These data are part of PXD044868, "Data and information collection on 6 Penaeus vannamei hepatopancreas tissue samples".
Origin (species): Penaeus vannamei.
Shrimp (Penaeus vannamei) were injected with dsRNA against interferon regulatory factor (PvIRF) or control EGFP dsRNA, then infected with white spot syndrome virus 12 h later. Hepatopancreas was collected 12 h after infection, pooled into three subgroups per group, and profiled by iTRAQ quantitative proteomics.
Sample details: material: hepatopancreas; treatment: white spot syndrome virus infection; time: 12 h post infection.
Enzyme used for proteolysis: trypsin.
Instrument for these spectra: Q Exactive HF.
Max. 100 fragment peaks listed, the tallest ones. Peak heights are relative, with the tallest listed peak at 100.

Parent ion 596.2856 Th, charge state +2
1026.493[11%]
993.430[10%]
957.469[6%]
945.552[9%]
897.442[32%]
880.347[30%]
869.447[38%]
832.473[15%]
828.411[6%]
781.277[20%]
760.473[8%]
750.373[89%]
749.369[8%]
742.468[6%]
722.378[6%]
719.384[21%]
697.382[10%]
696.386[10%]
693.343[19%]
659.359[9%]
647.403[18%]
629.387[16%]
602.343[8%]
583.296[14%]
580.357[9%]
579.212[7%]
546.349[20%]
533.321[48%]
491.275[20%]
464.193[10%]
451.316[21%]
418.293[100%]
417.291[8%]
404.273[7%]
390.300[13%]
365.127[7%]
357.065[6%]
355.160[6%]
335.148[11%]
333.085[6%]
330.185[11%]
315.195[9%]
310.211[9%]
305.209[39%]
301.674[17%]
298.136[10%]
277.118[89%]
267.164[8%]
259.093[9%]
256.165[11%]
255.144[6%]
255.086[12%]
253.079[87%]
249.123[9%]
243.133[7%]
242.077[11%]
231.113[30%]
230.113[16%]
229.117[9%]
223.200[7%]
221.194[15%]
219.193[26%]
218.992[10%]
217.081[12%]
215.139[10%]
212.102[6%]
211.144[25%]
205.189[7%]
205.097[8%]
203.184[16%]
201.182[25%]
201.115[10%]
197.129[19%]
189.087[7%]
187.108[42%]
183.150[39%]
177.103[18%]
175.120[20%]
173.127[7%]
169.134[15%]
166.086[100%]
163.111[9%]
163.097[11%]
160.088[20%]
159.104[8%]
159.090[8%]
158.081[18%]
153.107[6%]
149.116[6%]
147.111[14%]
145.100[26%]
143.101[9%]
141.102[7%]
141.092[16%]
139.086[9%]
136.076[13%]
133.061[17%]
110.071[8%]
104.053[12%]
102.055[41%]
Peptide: [iTRAQ8plex]-IDC[Carbamidomethyl]GFEF
Match confidence: probable, 95%
Lower-ranked matches: none close
Modified residues: an iTRAQ 8-plex tag on the N-terminus and carbamidomethylation on C3
Chemical formula: C47[13C]7H78N11[15N]O16S
Calculated monoisotopic mass: 1190.5585 Da
Mass error: -1.5 ppm
Intensity explained: 33%
Cleavages seen: 6 of 6
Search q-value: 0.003
Specificity: one end was not made by the enzyme
Order not shown by the fragments: none
Assignments: 418.293 [b1]; 166.086 [y1]; 750.373 [b4]; 277.118 [y2-H2O]; 533.321 [b2]; 102.055 [imm(E)]; 869.447 [a5]; 897.442 [b5]; 693.343 [b3]; 390.300 [a1]; 1026.493 [b6]; 365.127 [int C[Carbamidomethyl]GF]; 722.378 [a4]; 333.085 [int DC[Carbamidomethyl]G]